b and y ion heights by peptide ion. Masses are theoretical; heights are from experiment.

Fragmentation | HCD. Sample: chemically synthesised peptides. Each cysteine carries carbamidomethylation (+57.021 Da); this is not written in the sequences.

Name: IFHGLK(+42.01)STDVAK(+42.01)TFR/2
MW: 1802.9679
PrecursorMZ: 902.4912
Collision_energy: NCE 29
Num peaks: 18
175.1190 40 y1
398.2187 260 b3
423.2350 20 y3
455.2401 100 b4
568.3242 70 b5
593.3406 20 y4
664.3777 30 y5
738.4297 120 b6
763.4461 170 y6
772.4150 999 y13^2
825.4617 30 b7
845.9492 160 y14^2
878.4730 30 y7
979.5208 90 y8
1066.5527 330 y9
1236.6583 230 y10
1349.7423 130 y11
1406.7638 380 y12

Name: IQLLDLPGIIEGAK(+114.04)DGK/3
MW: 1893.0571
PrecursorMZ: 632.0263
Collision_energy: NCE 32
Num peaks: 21
147.1128 100 y1
204.1343 80 y2
242.1499 999 b2
355.2340 360 b3
409.7038 60 y7^2
561.2991 190 y4
583.3450 200 b5
599.8250 859 y11^2
632.3362 609 y5
656.3670 220 y12^2
689.3577 899 y6
696.4291 290 b6
770.4225 90 y14^2
818.4003 819 y7
826.9645 60 y15^2
845.9724 50 b15^2
850.5033 460 b8
931.4843 699 y8
963.5873 240 b9
1101.5898 170 y10
1198.6426 829 y11

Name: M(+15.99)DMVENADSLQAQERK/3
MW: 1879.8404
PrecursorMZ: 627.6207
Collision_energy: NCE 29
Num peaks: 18
147.1128 450 y1
263.0696 500 b2
303.2139 70 y2
394.1101 450 b3
480.2671 110 y8^2
493.1785 60 b4
537.7805 120 y9^2
560.3151 90 y4
573.2991 220 y10^2
630.3206 480 y11^2
631.3522 320 y5
694.8419 829 y12^2
744.3761 999 y13^2
759.4108 240 y6
809.8963 539 y14^2
867.4098 230 y15^2
959.5269 110 y8
1074.5538 140 y9

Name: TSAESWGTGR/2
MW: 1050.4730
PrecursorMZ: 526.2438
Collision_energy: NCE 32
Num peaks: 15
175.1190 40 y1
189.0870 280 b2
232.1404 60 y2
260.1241 80 b3
288.6481 10 y5^2
332.1641 10 y6^2
333.1881 70 y3
389.1667 60 b4
390.2096 529 y4
476.1987 20 b5
576.2889 480 y5
663.3209 999 y6
792.3635 589 y7
863.4006 789 y8
950.4326 160 y9

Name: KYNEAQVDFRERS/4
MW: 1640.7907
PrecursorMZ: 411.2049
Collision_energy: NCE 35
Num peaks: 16
106.0499 60 y1
136.0744 90 imm. Y
262.1510 60 y2
268.1292 30 b4^2
274.1510 60 y4^2
292.1656 40 b2
347.6852 999 y5^2
391.1936 50 y3
405.1987 210 y6^2
406.2085 200 b3
454.7329 450 y7^2
518.7621 669 y8^2
535.2511 220 b4
547.2947 10 y4
554.2807 90 y9^2
606.2882 50 b5

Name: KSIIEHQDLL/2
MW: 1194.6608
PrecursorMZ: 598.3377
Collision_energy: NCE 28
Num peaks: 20
132.1019 30 y1
216.1343 50 b2
245.1860 80 y2
329.2183 40 b3
360.2129 20 y3
418.7349 80 b7^2
442.3024 60 b4
476.2484 999 b8^2
488.2715 40 y4
532.7904 689 b9^2
571.3450 50 b5
625.3304 110 y5
708.4039 120 b6
754.3730 70 y6
836.4625 40 b7
867.4570 70 y7
951.4894 110 b8
980.5411 60 y8
1064.5735 30 b9
1067.5731 130 y9